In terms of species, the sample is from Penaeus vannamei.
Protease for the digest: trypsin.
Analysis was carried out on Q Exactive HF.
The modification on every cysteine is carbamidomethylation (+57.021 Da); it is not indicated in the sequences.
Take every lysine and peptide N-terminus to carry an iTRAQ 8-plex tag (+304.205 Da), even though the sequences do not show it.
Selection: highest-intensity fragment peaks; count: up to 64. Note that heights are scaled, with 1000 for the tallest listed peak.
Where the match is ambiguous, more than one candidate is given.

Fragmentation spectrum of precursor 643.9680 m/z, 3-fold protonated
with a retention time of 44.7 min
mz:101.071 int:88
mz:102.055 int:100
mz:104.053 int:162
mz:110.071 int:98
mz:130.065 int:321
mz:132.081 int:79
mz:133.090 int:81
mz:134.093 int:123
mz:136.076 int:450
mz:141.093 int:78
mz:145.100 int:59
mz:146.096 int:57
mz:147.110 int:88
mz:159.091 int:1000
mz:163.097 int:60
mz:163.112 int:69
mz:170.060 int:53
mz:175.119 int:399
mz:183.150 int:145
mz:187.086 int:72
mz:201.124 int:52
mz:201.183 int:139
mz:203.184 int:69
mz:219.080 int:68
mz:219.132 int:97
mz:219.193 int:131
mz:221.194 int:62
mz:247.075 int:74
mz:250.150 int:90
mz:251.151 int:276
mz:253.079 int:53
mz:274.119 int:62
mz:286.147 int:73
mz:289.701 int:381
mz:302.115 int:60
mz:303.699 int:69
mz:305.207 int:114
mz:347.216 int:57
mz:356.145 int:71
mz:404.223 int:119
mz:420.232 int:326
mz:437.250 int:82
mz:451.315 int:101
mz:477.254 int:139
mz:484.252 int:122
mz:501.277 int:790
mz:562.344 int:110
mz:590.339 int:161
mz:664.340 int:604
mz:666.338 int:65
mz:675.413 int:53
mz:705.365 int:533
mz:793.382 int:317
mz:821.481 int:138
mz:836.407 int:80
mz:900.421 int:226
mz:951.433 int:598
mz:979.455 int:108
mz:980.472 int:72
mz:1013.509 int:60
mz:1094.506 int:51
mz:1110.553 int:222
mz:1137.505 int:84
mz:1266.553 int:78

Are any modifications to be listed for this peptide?
No modification to report.

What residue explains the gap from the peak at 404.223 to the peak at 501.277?
Between the peaks lies a gap of 97.054, matching proline (P), for which the residue mass is 97.053.

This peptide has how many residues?
13 residues long.

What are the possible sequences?
* DGLDMDWEYPTQR, confident

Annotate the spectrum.
m/z 101.071: imm(Q)
m/z 102.055: imm(E)
m/z 104.053: imm(M)
m/z 136.076: imm(Y)
m/z 159.091: imm(W)
m/z 175.119: y_1
m/z 219.080: internal-DM-CO
m/z 247.075: internal-DM
m/z 286.147: y_2-NH3
m/z 404.223: y_3
m/z 420.232: b_1
m/z 477.254: b_2
m/z 484.252: y_4-NH3
m/z 501.277: y_4
m/z 562.344: a_3
m/z 590.339: b_3
m/z 664.340: y_5
m/z 705.365: b_4
m/z 793.382: y_6
m/z 836.407: b_5
m/z 951.433: b_6
m/z 979.455: y_7
m/z 1094.506: y_8
m/z 1137.505: b_7
m/z 1266.553: b_8

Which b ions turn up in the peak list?
b1, b2, b3, b4, b5, b6, b7 and b8.

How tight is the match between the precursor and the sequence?
That is an error of -3.1 ppm, since the calculated m/z is 643.9700.

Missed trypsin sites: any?
The peptide contains none.

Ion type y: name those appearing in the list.
y1, y3, y4, y5, y6, y7 and y8.